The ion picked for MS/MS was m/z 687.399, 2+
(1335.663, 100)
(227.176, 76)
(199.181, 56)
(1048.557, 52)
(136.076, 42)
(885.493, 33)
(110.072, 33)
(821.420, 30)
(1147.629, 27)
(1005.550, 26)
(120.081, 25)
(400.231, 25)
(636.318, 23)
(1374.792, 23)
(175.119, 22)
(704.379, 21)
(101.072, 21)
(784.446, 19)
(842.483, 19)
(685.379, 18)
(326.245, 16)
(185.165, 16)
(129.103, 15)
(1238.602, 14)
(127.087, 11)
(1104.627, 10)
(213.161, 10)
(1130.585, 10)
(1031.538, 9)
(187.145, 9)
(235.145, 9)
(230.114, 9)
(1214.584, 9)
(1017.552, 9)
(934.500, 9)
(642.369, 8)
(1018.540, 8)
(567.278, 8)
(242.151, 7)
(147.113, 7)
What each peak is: 175.119 [y1], 400.231 [y3], 685.379 [y5], 784.446 [y6], 885.493 [y7], 1048.557 [y8], 1147.629 [y9], 227.176 [b2], 326.245 [b3], 1031.538 [y8-NH3], 199.181 [a2], 185.165 [LV-CO internal], 213.161 [LV internal], 101.072 [Q immonium], 136.076 [Y immonium]
Hits:
- ILVYTVNK(carb)PQR | 90%
Modifications: carbamylation on K8
Calculated mass: 1372.7827 Da
Observed mass: 1372.783 Da
Order taken from the database: N7-K8, P9-Q10

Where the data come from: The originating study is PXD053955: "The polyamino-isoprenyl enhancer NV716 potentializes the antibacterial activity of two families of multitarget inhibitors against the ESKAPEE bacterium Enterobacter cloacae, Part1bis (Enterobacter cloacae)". Taxon: Enterobacter cloacae. Experimental condition: strain: ATCC 23355; material: cell lysate; extract: streptavidin enrichment of click-labelled proteins. Cleavage enzyme: trypsin. The instrument was Q Exactive Plus. Fragments with a clear isotope pattern were recalculated as singly charged ions.